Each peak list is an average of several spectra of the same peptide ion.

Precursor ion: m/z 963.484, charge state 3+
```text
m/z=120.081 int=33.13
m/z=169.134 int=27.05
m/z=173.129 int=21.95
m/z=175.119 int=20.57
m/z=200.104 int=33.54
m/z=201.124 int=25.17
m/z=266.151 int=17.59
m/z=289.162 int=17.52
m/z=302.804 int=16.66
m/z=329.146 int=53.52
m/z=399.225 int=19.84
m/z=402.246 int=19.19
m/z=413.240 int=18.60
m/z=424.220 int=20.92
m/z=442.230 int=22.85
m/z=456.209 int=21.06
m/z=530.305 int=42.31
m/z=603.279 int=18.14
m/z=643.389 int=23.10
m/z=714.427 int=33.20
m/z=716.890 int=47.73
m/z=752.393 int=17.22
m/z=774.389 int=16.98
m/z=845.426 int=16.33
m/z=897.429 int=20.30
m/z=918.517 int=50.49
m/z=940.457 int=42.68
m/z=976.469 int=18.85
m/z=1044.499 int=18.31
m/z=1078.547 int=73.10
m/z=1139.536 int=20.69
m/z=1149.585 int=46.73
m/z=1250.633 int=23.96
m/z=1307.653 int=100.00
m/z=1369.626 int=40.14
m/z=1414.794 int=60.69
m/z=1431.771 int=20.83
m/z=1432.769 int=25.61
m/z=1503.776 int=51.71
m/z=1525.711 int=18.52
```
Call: QAELPASAEFINNPVGTAC[+57.0215]GFAIQLNR
Assignment confidence: 0.99
Modified residues: carbamidomethylation on C19; Formula: C126H198N36O40S; Residues the ladder does not order: Q1-A2, P5-E9, I11-N13, P14-V15, G20-F21
Peak labels:
175.119: y1
289.162: y2
402.246: y3
530.305: y4
643.389: y5
714.427: y6
918.517: y8
1078.547: y9
1149.585: y10
1250.633: y11
1307.653: y12
1503.776: y14
752.393: y14²⁺
200.104: b2
329.146: b3
442.230: b4
897.429: b9
1044.499: b10
424.220: b4-H2O
456.209: PASAE internal
603.279: PASAEF internal
120.081: immonium F

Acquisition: The sample derives from Escherichia coli. Precursor fragmentation: HCD.